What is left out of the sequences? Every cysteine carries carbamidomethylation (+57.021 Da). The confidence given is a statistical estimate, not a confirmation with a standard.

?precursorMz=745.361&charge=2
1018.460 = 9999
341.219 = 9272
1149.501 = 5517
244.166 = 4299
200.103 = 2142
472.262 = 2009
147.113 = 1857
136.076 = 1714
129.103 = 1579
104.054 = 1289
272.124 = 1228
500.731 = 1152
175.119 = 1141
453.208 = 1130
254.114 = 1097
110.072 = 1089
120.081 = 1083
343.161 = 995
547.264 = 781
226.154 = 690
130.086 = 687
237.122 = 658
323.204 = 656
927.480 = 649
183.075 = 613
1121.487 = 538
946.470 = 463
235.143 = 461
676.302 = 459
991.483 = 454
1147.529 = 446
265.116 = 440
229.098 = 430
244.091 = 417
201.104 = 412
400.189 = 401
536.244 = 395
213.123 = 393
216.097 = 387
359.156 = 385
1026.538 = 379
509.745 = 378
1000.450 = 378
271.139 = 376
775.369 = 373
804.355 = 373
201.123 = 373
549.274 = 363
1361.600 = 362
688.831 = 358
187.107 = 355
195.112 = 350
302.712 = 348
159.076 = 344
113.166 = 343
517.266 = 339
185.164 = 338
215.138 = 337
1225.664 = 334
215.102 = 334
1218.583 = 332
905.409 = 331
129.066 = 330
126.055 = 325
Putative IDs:
- [+42.0106]-ATGAEFRQDMPPK - 0.99
PTMs: acetylation on the N-terminus
Molecular formula: C64H100N18O21S
Matched intensity: 71%
Backbone bonds with an ion: 9 of 12
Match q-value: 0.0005
Measured neutral mass: 1488.707 Da
Fragment annotation: {"1018.46": "b9+", "341.22": "y3+", "1149.50": "b10+", "244.17": "y2+", "472.26": "y4+", "147.11": "y1+", "129.10": "y1-H2O+", "104.05": "imm M", "272.12": "b3+", "500.73": "b9-H2O++", "254.11": "b3-H2O+", "120.08": "imm F", "343.16": "b4+", "547.26": "internal FRQD", "226.15": "y2-H2O+", "130.09": "y1-NH3+", "229.10": "internal MP", "244.09": "internal QD", "201.10": "internal MP-CO", "216.10": "internal QD-CO", "359.16": "internal TGAE", "1000.45": "b9-H2O+", "775.37": "b7+", "688.83": "y12++", "187.11": "a2+", "195.11": "internal PP", "159.08": "internal TG", "215.10": "b2+", "1218.58": "y10+", "129.07": "internal GA"}

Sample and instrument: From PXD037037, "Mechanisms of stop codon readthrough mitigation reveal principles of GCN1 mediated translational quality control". Organisms in this study: Caenorhabditis elegans and Homo sapiens. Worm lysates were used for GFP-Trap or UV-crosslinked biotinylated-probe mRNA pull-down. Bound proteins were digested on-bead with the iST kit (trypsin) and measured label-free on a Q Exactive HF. Proteolytic enzyme: trypsin. Spectra were acquired by HCD fragmentation; the instrument was Q Exactive HF.